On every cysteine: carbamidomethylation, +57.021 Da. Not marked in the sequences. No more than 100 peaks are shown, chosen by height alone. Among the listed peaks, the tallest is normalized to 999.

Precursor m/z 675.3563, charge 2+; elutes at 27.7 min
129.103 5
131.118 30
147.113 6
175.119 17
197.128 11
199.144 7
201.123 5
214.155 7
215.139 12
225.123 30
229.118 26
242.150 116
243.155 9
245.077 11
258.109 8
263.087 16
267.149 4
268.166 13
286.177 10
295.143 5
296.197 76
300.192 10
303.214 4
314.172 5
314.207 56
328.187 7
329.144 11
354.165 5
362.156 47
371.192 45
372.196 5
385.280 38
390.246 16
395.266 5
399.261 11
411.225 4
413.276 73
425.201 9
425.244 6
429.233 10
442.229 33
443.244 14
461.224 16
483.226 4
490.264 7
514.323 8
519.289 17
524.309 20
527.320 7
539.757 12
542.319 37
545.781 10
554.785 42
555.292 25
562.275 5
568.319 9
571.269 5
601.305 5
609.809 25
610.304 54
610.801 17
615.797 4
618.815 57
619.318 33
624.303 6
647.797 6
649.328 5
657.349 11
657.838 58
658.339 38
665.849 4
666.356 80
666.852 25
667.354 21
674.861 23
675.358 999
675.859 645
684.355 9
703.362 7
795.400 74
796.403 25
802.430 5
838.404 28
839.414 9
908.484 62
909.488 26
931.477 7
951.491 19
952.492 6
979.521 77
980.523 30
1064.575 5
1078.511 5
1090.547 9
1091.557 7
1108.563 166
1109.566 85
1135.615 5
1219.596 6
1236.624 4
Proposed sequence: LQEALEFESKR [almost certain, 99%]
Modified residues: none | Molecular formula: C59H96N16O20
Annotation: 175.119 (y1), 303.214 (y2), 390.246 (y3), 519.289 (y4), 666.356 (y5), 795.400 (y6), 908.484 (y7), 979.521 (y8), 490.264 (y8++), 1108.563 (y9), 554.785 (y9++), 1236.624 (y10), 618.815 (y10++), 242.150 (b2), 371.192 (b3), 442.229 (b4), 684.355 (b6), 649.328 (y5-NH3), 1090.547 (y9-H2O), 545.781 (y9-H2O++), 1219.596 (y10-NH3), 609.809 (y10-H2O++), 610.304 (y10-NH3++), 225.123 (b2-NH3), 354.165 (b3-NH3), 425.201 (b4-NH3), 214.155 (a2), 675.358 (parent++), 258.109 (QE internal), 314.172 (EAL internal), 329.144 (QEA internal), 243.155 (b2 isotope), 372.196 (b3 isotope), 555.292 (y9++ isotope), 610.801 (y10-NH3++ isotope), 619.318 (y10++ isotope), 667.354 (y5 isotope), 675.859 (parent++ isotope), 796.403 (y6 isotope), 909.488 (y7 isotope), 980.523 (y8 isotope), 1091.557 (y9-H2O isotope), 1109.566 (y9 isotope)

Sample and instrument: The sample: run type: standard. Dissociation method: HCD. Material: synthetic peptides.